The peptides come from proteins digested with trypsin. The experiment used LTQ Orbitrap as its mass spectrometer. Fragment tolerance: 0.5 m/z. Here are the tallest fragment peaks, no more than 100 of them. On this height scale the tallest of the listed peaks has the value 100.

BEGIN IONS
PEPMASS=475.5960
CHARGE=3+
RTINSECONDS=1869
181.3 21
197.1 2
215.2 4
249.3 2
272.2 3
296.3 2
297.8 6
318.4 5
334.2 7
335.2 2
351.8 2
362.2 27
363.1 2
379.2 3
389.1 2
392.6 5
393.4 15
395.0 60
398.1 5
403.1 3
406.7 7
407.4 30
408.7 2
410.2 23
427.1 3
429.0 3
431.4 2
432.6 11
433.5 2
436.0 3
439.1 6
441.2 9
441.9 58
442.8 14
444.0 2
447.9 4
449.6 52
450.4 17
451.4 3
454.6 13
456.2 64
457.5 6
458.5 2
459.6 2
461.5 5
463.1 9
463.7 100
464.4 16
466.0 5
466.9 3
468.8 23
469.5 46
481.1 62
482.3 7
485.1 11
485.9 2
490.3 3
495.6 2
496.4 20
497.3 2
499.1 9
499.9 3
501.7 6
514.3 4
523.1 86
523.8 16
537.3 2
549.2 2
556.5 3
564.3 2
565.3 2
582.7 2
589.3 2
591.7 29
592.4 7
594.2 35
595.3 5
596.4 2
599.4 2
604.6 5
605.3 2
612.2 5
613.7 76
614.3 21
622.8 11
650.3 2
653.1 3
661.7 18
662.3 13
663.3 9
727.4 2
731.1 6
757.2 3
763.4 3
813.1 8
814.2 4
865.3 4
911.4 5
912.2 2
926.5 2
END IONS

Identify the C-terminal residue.
R, that is, arginine.

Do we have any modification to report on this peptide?
Yes, specifically a heavy SILAC label on K4 and a heavy SILAC label on R12.

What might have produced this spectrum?
EIHK[Label:13C(6)]PGYLANDR[Label:13C(6)], almost certain

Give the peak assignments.
463.7,b8-H2O++
523.1,y9++
456.2,y8++
481.1,y4
395.0,y10+++
469.5,prec-H2O+++
594.2,y5
407.4,b7-H2O++ or y7++
591.7,y10++
362.2,b3-H2O
410.2,y3
181.3,y1
496.4,b4-H2O
622.8,b11++
432.6,y11+++
482.3,y4 M+1
911.4,y8
595.3,y5 M+1
757.2,y6
379.2,y6++
363.1,b3-H2O M+1
296.3,y2
912.2,y8 M+1

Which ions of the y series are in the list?
y1, y2, y3, y4, y5, y6, y8, y9, y10 and y11.

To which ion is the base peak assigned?
For m/z 463.7, the assignment is b8-H2O++: the first 8 residues (EIHKPGYL), charge 2+ after loss of water.

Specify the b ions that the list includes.
b11.

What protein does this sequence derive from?
Radixin (Rdx, P26043), residues 140 to 151.